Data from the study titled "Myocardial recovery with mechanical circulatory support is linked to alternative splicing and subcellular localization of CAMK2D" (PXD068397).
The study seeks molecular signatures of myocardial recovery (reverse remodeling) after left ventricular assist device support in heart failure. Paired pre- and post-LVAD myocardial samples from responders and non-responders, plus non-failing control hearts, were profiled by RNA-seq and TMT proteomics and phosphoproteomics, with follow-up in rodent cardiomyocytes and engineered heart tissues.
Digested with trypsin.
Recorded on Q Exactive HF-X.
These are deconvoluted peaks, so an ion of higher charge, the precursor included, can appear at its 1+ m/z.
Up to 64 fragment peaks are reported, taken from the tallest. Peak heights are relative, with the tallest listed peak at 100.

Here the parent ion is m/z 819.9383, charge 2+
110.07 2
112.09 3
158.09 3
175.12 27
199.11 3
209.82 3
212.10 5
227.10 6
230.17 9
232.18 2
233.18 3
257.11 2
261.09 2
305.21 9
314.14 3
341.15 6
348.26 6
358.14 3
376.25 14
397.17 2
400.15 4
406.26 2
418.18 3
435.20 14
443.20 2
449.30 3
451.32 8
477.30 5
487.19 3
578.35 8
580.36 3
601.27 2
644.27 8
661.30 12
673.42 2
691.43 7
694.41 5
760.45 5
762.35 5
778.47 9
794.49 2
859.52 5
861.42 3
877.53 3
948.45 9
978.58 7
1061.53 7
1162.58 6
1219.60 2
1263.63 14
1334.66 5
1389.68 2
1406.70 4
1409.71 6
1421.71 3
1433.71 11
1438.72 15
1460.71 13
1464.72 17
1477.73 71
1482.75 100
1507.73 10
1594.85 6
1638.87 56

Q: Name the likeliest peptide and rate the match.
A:
- [+304.2071]-ATTLSVTPEMER | 99%

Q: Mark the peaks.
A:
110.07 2 unassigned
112.09 3 R-NH3 immonium
158.09 3 y1-NH3
175.12 27 y1
199.11 3 unassigned
209.82 3 unassigned
212.10 5 unassigned
227.10 6 unassigned
230.17 9 unassigned
232.18 2 unassigned
233.18 3 unassigned
257.11 2 unassigned
261.09 2 unassigned
305.21 9 whole tag
314.14 3 unassigned
341.15 6 unassigned
348.26 6 a1
358.14 3 internal-PEM
376.25 14 b1
397.17 2 unassigned
400.15 4 unassigned
406.26 2 unassigned
418.18 3 y3-NH3
435.20 14 y3
443.20 2 unassigned
449.30 3 a2
451.32 8 unassigned
477.30 5 b2
487.19 3 internal-PEME
578.35 8 b3
580.36 3 unassigned
601.27 2 unassigned
644.27 8 y5-NH3
661.30 12 y5
673.42 2 b4-H2O
691.43 7 b4
694.41 5 unassigned
760.45 5 b5-H2O
762.35 5 y6
778.47 9 b5
794.49 2 unassigned
859.52 5 b6-H2O
861.42 3 y7
877.53 3 b6
948.45 9 y8
978.58 7 b7
1061.53 7 y9
1162.58 6 y10
1219.60 2 unassigned
1263.63 14 y11
1334.66 5 unassigned
1389.68 2 unassigned
1406.70 4 unassigned
1409.71 6 unassigned
1421.71 3 unassigned
1433.71 11 unassigned
1438.72 15 unassigned
1460.71 13 unassigned
1464.72 17 unassigned
1477.73 71 unassigned
1482.75 100 unassigned
1507.73 10 unassigned
1594.85 6 unassigned
1638.87 56 parent

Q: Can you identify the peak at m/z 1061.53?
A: m/z 1061.53, ion y9, the last 9 residues (LSVTPEMER), charge 1+.

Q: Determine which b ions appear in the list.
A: b1, b2, b3, b4, b5, b6 and b7.

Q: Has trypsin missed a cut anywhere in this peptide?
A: No site was missed.

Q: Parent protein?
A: Nebulette (NEBL, O76041), residues 726 to 737.